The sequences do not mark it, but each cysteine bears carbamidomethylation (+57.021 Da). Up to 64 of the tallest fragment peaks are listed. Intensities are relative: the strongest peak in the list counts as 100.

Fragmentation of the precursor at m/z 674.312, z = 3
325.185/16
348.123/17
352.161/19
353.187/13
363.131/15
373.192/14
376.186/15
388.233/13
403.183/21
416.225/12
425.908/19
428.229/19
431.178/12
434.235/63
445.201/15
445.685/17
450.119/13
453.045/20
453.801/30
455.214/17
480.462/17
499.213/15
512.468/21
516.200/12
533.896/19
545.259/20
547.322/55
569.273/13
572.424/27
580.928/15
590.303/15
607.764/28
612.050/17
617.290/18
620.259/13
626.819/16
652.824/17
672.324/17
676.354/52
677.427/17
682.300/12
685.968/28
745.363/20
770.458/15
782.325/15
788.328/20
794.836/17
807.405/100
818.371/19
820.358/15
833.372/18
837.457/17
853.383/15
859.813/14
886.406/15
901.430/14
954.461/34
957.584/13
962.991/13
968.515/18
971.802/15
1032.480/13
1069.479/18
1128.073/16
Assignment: WVTTEAESYFMEIATSR
Posterior probability: 0.90
PTMs: none; Formula: C90H133N21O30S; Calculated monoisotopic mass: 2019.9248 Da; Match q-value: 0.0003
Ions assigned:
325.185/16 "unassigned"
348.123/17 "unassigned"
352.161/19 "unassigned"
353.187/13 "unassigned"
363.131/15 "unassigned"
373.192/14 "unassigned"
376.186/15 "unassigned"
388.233/13 "unassigned"
403.183/21 "internal TTEA"
416.225/12 "y4-H2O"
425.908/19 "unassigned"
428.229/19 "unassigned"
431.178/12 "internal TEAE"
434.235/63 "y4"
445.201/15 "unassigned"
445.685/17 "unassigned"
450.119/13 "unassigned"
453.045/20 "unassigned"
453.801/30 "unassigned"
455.214/17 "unassigned"
480.462/17 "unassigned"
499.213/15 "unassigned"
512.468/21 "unassigned"
516.200/12 "unassigned"
533.896/19 "unassigned"
545.259/20 "unassigned"
547.322/55 "y5"
569.273/13 "unassigned"
572.424/27 "unassigned"
580.928/15 "unassigned"
590.303/15 "unassigned"
607.764/28 "unassigned"
612.050/17 "unassigned"
617.290/18 "b5"
620.259/13 "unassigned"
626.819/16 "unassigned"
652.824/17 "unassigned"
672.324/17 "unassigned"
676.354/52 "y6"
677.427/17 "unassigned"
682.300/12 "unassigned"
685.968/28 "unassigned"
745.363/20 "unassigned"
770.458/15 "unassigned"
782.325/15 "unassigned"
788.328/20 "unassigned"
794.836/17 "unassigned"
807.405/100 "y7"
818.371/19 "unassigned"
820.358/15 "unassigned"
833.372/18 "unassigned"
837.457/17 "unassigned"
853.383/15 "unassigned"
859.813/14 "unassigned"
886.406/15 "b8-H2O"
901.430/14 "unassigned"
954.461/34 "y8"
957.584/13 "unassigned"
962.991/13 "unassigned"
968.515/18 "unassigned"
971.802/15 "unassigned"
1032.480/13 "unassigned"
1069.479/18 "unassigned"
1128.073/16 "unassigned"

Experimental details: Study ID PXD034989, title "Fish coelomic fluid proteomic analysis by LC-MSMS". The study characterises the proteome of rainbow trout coelomic fluid and looks for proteins that explain why salmonid eggs stay viable after ovulation. Coelomic fluid from three salmonid species was compared with ovarian fluid from non-salmonid fishes. Rainbow trout coelomic fluid was also fractionated by gel filtration and anion exchange, and the fractions that preserved egg viability were analysed. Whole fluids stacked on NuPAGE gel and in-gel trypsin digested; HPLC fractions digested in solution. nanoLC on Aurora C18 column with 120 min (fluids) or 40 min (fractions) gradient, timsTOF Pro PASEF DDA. Peptides were produced with trypsin as the protease. For these measurements the instrument was timsTOF Pro.